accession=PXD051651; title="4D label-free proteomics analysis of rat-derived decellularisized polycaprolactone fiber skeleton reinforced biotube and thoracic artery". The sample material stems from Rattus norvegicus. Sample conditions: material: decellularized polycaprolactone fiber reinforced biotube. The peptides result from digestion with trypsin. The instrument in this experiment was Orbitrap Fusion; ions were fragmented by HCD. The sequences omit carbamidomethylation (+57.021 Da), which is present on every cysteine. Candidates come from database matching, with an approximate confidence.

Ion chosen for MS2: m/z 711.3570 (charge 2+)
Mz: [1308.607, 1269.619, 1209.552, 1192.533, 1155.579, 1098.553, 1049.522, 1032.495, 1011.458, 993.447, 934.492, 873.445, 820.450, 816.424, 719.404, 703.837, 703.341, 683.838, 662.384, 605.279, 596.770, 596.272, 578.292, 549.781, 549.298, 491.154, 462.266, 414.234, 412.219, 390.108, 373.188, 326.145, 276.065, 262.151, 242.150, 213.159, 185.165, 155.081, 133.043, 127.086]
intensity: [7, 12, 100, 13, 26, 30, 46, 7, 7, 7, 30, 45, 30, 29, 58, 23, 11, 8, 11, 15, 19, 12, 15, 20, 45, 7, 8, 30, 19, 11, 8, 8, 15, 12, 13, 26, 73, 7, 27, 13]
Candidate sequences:
- IVCDNTGISTVSR (confident)
Modifications: only the fixed ones; Molecular formula: C57H100N18O22S; Calculated monoisotopic mass: 1420.6980 Da; Cleavages seen: 9 of 12; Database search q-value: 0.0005; Observed mass: 1420.699 Da; Residues whose order the peaks leave open: I1-V2, T10-V11, S12-R13
Interpreted peaks:
mz,ion
262.151,y2+
462.266,y4+
549.298,y5+
662.384,y6+
719.404,y7+
820.450,y8+
934.492,y9+
1049.522,y10+
1209.552,y11+
605.279,y11++
213.159,b2+
373.188,b3+
1032.495,y10-NH3+
1192.533,y11-NH3+
596.272,y11-H2O++
596.770,y11-NH3++
185.165,a2+
276.065,internal-CD
390.108,internal-CDN
491.154,internal-CDNT
133.043,imm(C(cam))